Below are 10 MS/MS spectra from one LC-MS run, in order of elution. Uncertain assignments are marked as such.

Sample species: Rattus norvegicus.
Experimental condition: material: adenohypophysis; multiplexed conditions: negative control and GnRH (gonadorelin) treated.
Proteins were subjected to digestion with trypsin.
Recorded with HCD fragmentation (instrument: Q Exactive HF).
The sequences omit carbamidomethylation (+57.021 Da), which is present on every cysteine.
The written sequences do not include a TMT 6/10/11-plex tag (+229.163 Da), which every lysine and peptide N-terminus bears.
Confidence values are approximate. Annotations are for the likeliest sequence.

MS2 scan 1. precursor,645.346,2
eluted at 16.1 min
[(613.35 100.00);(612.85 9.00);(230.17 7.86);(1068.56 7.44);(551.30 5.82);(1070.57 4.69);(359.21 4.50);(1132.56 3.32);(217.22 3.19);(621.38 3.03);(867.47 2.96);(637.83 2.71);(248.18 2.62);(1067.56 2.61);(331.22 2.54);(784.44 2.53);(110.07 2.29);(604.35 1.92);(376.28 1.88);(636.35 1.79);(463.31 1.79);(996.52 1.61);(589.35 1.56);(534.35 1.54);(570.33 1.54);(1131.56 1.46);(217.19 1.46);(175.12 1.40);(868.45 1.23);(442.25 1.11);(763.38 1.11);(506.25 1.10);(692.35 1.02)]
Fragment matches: 376.28 = y1 +K, 463.31 = y2 +S, 534.35 = y3 +A, 621.38 = y4 +S, 784.44 = y5 +Y, 359.21 = b1 +E, 506.25 = b2 +M[Oxidation], 604.35 = y4-NH3, 442.25 = b2-CH4SO, 692.35 = b4-CH4SO, 763.38 = b5-CH4SO, 331.22 = a1, 613.35 = prec-CH4SO 2+, 636.35 = prec-H2O 2+, 230.17 = intact tag
Best match: EM[Oxidation]YSASK
Estimated probability: 90%
Calculated mass: 1288.6739 Da | Bonds covered: 6 of 6

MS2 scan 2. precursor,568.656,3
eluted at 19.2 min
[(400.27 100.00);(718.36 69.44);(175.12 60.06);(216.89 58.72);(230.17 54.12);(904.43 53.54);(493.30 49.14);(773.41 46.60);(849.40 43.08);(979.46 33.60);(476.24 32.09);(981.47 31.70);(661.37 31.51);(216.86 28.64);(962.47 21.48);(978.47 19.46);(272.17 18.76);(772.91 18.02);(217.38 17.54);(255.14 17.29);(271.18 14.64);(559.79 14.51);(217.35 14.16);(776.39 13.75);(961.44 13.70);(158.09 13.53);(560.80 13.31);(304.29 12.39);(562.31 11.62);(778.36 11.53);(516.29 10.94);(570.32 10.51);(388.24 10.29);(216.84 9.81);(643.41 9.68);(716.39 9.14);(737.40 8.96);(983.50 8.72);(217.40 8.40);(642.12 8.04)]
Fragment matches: 175.12 = y1 +R, 272.17 = y2 +P, 400.27 = y5 2+ +GLK, 493.30 = y7 2+ +AD, 388.24 = b2 +GT, 516.29 = b4 +GA, 718.36 = b6 +SD, 904.43 = b8 +AD, 961.44 = b9 +G, 716.39 = b11 2+ +LK, 158.09 = y1-NH3, 255.14 = y2-NH3, 562.31 = prec-H2O 3+, 230.17 = intact tag
Best match: GTGASDADGLKPR at M+1
Estimated probability: 99%
Calculated mass: 1701.9415 Da | Bonds covered: 7 of 12

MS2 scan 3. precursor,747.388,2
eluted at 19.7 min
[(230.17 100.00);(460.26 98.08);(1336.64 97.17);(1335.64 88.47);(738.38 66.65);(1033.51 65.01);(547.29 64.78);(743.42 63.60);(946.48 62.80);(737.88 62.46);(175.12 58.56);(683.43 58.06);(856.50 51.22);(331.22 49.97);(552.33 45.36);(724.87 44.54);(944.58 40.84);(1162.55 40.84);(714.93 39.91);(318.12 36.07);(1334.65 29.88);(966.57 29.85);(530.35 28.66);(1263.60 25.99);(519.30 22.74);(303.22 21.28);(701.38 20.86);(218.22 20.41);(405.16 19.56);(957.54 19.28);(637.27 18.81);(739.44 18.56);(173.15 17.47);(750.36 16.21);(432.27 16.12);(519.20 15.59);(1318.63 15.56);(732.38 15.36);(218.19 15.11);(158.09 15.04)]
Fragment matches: 175.12 = y1 +R, 637.27 = y5, 750.36 = y6 +L, 946.48 = y8 +PV, 1033.51 = y9 +S, 1162.55 = y10 +E, 331.22 = b1 +T, 460.26 = b2 +E, 547.29 = b3 +S, 743.42 = b5 +PV, 856.50 = b6 +L, 957.54 = b7 +T, 158.09 = y1-NH3, 318.12 = y2-NH3, 405.16 = y3-NH3, 519.20 = y4-NH3, 303.22 = a1, 432.27 = a2, 519.30 = a3, 737.88 = prec-H2O 2+, 230.17 = intact tag, 738.38 = prec-H2O 2+ M+1
Best match: TESPVLTNSCR at M+1
Estimated probability: 99%
Calculated mass: 1491.7554 Da | Bonds covered: 7 of 10

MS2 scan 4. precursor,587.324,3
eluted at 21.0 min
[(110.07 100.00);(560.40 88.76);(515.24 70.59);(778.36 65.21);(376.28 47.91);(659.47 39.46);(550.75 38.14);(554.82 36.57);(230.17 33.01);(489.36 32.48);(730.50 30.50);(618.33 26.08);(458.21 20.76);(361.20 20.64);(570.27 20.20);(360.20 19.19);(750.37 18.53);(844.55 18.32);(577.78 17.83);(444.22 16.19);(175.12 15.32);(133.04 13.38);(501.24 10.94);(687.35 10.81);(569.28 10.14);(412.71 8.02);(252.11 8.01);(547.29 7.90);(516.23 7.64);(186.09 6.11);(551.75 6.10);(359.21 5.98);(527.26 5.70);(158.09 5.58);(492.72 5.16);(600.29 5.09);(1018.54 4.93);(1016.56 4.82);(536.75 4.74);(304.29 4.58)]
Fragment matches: 376.28 = y1 +K, 489.36 = y2 +L, 560.40 = y3 +A, 659.47 = y4 +V, 730.50 = y5 +A, 844.55 = y6 +N, 359.21 = b1 +E, 547.29 = b3 +TS, 618.33 = b4 +A, 778.36 = b5 +C, 458.21 = b6 2+ +H, 515.24 = b7 2+ +N, 550.75 = b8 2+ +A, 600.29 = b9 2+ +V, 750.37 = a5, 158.09 = int. NA-CO, 186.09 = int. NA, 252.11 = int. HN, 110.07 = immonium H, 133.04 = immonium C(cam), 230.17 = intact tag
Best match: ETSACHNAVALK at M+1
Estimated probability: 99%
Calculated mass: 1757.9500 Da | Bonds covered: 10 of 11

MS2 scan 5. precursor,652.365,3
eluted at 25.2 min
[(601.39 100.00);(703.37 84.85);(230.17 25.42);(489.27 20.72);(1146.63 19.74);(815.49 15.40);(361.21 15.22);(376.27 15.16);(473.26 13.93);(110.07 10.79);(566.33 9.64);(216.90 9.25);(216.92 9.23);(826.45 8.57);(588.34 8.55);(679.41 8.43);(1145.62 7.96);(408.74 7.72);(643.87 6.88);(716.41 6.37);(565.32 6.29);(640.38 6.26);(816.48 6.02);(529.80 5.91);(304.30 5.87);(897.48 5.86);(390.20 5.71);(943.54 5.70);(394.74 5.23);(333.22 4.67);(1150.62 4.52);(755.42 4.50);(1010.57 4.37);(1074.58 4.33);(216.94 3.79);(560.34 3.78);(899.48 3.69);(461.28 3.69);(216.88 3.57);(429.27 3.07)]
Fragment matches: 376.27 = y1 +K, 640.38 = y3 +TY, 755.42 = y4 +D, 826.45 = y5 +A, 897.48 = y6 +A, 1010.57 = y7 +L, 429.27 = b2 +AQ, 566.33 = b3 +H, 679.41 = b4 +L, 816.48 = b5 +H, 408.74 = b5 2+, 473.26 = b6 2+ +Q[Deamidated], 529.80 = b7 2+ +L, 565.32 = b8 2+ +A, 110.07 = immonium H, 230.17 = intact tag
Best match: AQHLHQ[Deamidated]LAADTYK
Estimated probability: 99%
Calculated mass: 1954.0678 Da | Bonds covered: 10 of 12

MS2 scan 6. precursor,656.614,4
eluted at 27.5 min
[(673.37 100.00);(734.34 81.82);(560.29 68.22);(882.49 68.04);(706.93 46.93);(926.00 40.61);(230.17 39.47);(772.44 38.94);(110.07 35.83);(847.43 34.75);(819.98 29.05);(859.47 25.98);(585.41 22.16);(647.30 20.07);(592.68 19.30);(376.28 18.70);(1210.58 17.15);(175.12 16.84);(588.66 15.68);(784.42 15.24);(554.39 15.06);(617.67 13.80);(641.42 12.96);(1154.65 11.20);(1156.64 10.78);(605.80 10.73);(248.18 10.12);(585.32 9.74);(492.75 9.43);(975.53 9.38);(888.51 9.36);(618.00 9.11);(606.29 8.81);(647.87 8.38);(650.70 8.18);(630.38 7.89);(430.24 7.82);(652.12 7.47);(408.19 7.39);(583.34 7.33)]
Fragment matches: 175.12 = y1 +R, 734.34 = y7, 847.43 = y8 +L, 492.75 = y9 2+ +H, 1210.58 = y11 +PE, 605.80 = y11 2+, 784.42 = y12 2+ +K, 882.49 = y14 2+ +PV, 588.66 = y14 3+, 926.00 = y15 2+ +S, 617.67 = y15 3+, 975.53 = y16 2+ +V, 560.29 = b3 +NSE, 673.37 = b4 +L, 772.44 = b5 +V, 859.47 = b6 +S, 706.93 = b9 2+ +PVK, 819.98 = b11 2+ +PE, 888.51 = b12 2+ +H, 592.68 = b12 3+, 554.39 = int. PVK, 641.42 = int. SPVK, 110.07 = immonium H, 230.17 = intact tag
Best match: NSELVSPVKPEHLSSGQAER at M+1
Estimated probability: 98%
Calculated mass: 2621.4179 Da | Bonds covered: 10 of 19

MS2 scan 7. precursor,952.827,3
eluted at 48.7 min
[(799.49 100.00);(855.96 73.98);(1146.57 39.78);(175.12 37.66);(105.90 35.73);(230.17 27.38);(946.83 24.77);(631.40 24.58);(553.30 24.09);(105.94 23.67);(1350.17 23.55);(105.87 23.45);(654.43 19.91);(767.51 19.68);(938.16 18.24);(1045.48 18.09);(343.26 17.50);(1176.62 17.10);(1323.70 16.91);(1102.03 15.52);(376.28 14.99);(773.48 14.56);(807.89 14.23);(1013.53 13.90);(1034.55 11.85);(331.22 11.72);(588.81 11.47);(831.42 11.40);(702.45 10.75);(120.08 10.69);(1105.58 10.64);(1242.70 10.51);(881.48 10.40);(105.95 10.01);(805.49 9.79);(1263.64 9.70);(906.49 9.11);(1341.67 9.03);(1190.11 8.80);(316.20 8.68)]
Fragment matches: 175.12 = y1 +R, 654.43 = y6, 767.51 = y7 +I, 1242.70 = y12, 855.96 = y16 2+, 1013.53 = y19 2+ +LSD, 1190.11 = y22 2+ +SHE, 1263.64 = y23 2+ +F, 331.22 = b1 +T, 831.42 = b5, 1146.57 = b8 +LSD, 807.89 = b12 2+, 1045.48 = b17 2+, 1102.03 = b18 2+ +I, 1341.67 = b23 2+, 946.83 = prec-H2O 3+, 120.08 = immonium F, 230.17 = intact tag
Best match: TFSHELSDFGLESTTGEIPVVAIR + a sodium ion in place of a proton (+21.982 Da) (site open)
Estimated probability: 40%
Not ruled out: another sequence or form (60%)

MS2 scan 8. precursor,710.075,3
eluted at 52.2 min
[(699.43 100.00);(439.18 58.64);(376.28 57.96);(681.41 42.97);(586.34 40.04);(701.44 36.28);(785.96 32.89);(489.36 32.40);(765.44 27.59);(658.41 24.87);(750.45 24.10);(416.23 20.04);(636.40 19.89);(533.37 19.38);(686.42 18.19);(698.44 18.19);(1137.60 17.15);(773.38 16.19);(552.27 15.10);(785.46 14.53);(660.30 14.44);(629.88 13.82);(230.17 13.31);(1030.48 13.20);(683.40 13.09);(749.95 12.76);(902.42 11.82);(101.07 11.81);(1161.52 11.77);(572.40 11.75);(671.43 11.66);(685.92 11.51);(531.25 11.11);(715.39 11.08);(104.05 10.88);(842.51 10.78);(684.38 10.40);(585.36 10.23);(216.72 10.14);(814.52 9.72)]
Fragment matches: 376.28 = y1 +K, 489.36 = y2 +L, 636.40 = y3 +M[Oxidation], 765.44 = y4 +E, 715.39 = y10 2+, 586.34 = b3 +N[Deamidated]LQ, 699.43 = b4 +I, 1137.60 = b8, 572.40 = y3-CH4SO, 701.44 = y4-CH4SO, 814.52 = y5-CH4SO, 681.41 = b4-H2O, 671.43 = a4, 439.18 = int. PPED, 552.27 = int. PPEDL, 101.07 = immonium Q, 104.05 = immonium M, 230.17 = intact tag
Best match: N[Deamidated]LQIPPEDLIEM[Oxidation]LK
Estimated probability: 80%
Not ruled out: NLQ[Deamidated]IPPEDLIEM[Oxidation]LK (15%)
The site of the modification is ambiguous.

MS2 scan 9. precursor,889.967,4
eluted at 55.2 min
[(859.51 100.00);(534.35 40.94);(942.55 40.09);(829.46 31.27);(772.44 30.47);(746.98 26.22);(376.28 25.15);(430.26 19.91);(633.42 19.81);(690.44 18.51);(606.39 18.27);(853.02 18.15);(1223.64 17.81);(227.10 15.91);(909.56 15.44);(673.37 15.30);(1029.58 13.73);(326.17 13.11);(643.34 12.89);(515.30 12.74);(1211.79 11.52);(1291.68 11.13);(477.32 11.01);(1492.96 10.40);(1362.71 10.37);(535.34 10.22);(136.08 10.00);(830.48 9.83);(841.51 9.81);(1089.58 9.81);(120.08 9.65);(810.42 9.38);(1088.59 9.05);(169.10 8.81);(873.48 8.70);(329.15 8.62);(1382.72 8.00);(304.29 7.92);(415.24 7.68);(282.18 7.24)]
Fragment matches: 376.28 = y1 +K, 477.32 = y2 +T, 534.35 = y3 +G, 633.42 = y4 +V, 859.51 = y6 +PE, 430.26 = y6 2+, 1382.72 = y10, 515.30 = b3 +DGI, 673.37 = b5 +GT, 772.44 = b6 +V, 829.46 = b7 +G, 942.55 = b8 +I, 1029.58 = b9 +S, 1291.68 = b11 +N[Deamidated]F, 1362.71 = b12 +A, 227.10 = int. PE, 326.17 = int. PEV, 329.15 = int. AQE, 120.08 = immonium F, 136.08 = immonium Y
Best match: DGIGTVGISN[Deamidated]FAQEALGDVVYCSLPEVGTK at M+1
Estimated probability: 90%
Calculated mass: 3554.8220 Da | Bonds covered: 14 of 29

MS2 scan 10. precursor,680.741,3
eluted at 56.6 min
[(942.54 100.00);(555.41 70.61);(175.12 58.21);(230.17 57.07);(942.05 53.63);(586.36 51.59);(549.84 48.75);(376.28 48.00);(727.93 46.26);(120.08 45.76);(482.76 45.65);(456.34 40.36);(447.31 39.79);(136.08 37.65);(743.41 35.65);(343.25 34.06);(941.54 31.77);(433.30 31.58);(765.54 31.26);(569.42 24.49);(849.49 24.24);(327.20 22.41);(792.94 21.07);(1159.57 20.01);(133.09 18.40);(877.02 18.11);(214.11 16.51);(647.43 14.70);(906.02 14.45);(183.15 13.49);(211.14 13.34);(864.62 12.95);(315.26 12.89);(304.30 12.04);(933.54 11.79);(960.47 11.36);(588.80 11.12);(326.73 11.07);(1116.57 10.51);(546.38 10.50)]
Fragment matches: 175.12 = y1 +R, 586.36 = y5, 942.54 = y8 +LQD, 588.80 = y10 2+ +PD[Cation:Na], 743.41 = y13 2+ +PLV, 792.94 = y14 2+ +V, 849.49 = y15 2+ +L, 343.25 = b1 +L, 456.34 = b2 +L, 555.41 = b3 +V, 765.54 = b5 +PL, 864.62 = b6 +V, 1159.57 = y10-NH3, 315.26 = a1, 183.15 = int. PL-CO, 211.14 = int. PL, 230.17 = intact tag
Best match: LLVPLVPDLQDVAQLR with a sodium ion in place of a proton (+21.982 Da) (unlocalised)
Estimated probability: 90%